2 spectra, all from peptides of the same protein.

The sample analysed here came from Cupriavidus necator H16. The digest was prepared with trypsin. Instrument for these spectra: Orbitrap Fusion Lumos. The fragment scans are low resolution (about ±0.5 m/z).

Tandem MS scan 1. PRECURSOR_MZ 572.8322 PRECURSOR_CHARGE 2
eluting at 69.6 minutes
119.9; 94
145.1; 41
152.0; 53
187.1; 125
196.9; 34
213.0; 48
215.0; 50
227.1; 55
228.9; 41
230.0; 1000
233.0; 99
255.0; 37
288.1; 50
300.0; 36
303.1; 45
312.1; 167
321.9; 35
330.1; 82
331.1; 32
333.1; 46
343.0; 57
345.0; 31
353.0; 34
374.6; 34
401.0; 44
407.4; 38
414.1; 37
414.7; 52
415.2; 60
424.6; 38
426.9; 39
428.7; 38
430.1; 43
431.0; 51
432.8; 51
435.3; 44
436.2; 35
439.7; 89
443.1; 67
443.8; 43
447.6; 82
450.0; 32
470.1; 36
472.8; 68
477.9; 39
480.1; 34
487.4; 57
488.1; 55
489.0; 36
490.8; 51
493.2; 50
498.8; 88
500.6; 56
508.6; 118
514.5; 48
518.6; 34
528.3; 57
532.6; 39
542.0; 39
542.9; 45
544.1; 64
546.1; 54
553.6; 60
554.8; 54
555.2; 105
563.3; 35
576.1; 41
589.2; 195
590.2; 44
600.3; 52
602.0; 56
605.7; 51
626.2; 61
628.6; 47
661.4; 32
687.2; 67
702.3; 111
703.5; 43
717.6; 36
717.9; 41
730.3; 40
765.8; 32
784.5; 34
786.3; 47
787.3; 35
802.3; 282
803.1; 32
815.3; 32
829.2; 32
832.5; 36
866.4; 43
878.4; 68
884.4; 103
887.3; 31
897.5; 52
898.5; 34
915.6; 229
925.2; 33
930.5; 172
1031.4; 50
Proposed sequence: KTTGSTILLPN
Match probability: 95%
Assignments: y2 or b2 at 230.0, a3 at 303.1, y3 at 343.0, b8-18 at 784.5, b8 at 802.3, b8+i at 803.1, b9 or y9 at 915.6

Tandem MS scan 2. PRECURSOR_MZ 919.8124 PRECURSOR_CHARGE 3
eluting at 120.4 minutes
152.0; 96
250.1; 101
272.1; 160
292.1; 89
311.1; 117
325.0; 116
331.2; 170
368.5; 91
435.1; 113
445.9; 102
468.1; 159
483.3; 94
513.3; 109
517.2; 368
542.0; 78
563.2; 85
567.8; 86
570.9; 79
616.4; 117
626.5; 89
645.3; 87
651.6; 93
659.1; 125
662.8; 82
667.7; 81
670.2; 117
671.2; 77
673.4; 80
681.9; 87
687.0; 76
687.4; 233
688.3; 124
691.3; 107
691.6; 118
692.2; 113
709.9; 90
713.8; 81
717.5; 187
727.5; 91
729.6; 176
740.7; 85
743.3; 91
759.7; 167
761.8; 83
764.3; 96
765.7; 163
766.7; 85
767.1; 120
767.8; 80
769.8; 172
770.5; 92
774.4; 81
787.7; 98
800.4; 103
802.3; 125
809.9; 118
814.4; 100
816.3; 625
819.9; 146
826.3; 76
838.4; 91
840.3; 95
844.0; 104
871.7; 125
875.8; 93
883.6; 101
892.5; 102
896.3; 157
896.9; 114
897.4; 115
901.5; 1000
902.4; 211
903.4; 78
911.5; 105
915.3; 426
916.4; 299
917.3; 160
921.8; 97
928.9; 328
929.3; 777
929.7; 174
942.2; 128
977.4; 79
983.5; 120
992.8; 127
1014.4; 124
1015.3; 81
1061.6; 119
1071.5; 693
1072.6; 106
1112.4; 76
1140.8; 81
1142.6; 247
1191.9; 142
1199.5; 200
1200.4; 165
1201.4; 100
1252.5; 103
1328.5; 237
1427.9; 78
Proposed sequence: TGLYKQPLPGGLGM[Oxidation]EGAGVVEAVGEGVR
Match probability: 99%
Assignments: b3 at 272.1, y3 at 331.2, b4 at 435.1, y5 at 517.2, b5 at 563.2, y6 at 616.4, b6-18 at 673.4, y7 at 687.4, y7+i at 688.3, b6 at 691.3, y16^2 at 767.1, y8 at 816.3, b17^2 at 844.0, b8 at 901.5, b8+i at 902.4, y9 at 915.3, y9+i at 916.4, b19^2 at 921.8, y20^2 at 929.3, y10 at 1014.4, y10+i at 1015.3, y11 at 1071.5, y11+i at 1072.6, y12 at 1142.6, y13 at 1199.5, y13+i at 1200.4, y14 or y27^2 at 1328.5

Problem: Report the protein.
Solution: Quinone oxidoreductase (H16_A0933, Q0KD42).

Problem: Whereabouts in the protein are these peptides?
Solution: TGLYKQPLPGGLGMEGAGVVEAVGEGVR (49-76), KTTGSTILLPN (315-325).

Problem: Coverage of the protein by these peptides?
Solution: The peptides cover 39 of the 325 residues, i.e. 12%.